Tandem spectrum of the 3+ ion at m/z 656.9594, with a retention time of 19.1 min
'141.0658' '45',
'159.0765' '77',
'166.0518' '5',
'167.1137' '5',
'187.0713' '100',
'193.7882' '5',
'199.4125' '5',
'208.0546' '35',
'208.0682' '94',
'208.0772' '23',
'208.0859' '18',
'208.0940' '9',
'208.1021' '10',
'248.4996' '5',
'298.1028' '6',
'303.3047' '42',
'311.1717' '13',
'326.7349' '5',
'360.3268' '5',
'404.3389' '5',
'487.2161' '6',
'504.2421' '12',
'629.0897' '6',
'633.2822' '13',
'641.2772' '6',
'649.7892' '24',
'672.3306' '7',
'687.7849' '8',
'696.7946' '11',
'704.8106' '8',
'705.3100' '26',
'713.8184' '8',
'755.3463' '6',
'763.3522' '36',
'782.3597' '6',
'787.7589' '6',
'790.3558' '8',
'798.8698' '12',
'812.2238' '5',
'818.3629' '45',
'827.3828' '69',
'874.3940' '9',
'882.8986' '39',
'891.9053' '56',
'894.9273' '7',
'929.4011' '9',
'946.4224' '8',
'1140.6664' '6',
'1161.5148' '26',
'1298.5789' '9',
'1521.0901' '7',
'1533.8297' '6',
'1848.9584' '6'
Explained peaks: 504.2421 = y(4) | 633.2822 = y(5) | 818.3629 = y(7) | 946.4224 = y(8) | 1161.5148 = y(10) | 1298.5789 = y(11) | 649.7892 = y(11)++ | 713.8184 = y(12)++ | 763.3522 = y(13)++ | 798.8698 = y(14)++ | 827.3828 = y(15)++ | 891.9053 = y(16)++ | 187.0713 = b(2) | 487.2161 = y(4)-NH3 | 929.4011 = y(8)-NH3 | 641.2772 = y(11)-NH3++ | 704.8106 = y(12)-H2O++ | 705.3100 = y(12)-NH3++ | 882.8986 = y(16)-H2O++ | 298.1028 = b(3)-H2O | 159.0765 = a(2)
Top candidate: GEEGAVQHSQQGQENQDK (99%)
Precursor error: -0.3 ppm
Matched intensity: 58%
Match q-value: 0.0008
Protein's organism: Mus musculus
Measured neutral mass: 1967.856 Da
Residues the ladder does not order: G1-E2, S9-Q10, G12-Q13, N15-K18

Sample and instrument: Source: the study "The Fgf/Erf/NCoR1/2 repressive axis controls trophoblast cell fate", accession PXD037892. This sample is of Mus musculus origin. Sample conditions: strain: TSGFP trophoblast stem cell line; material: trophoblast stem cells; genotype: Tbl1x-3xFlag overexpression; treatment: PD0325901; dose: 3 µM; extract: anti-FLAG co-immunoprecipitation of nuclear extract, on-bead digest; method: Q Exactive HF. Protease used: trypsin. Fragmentation used: HCD.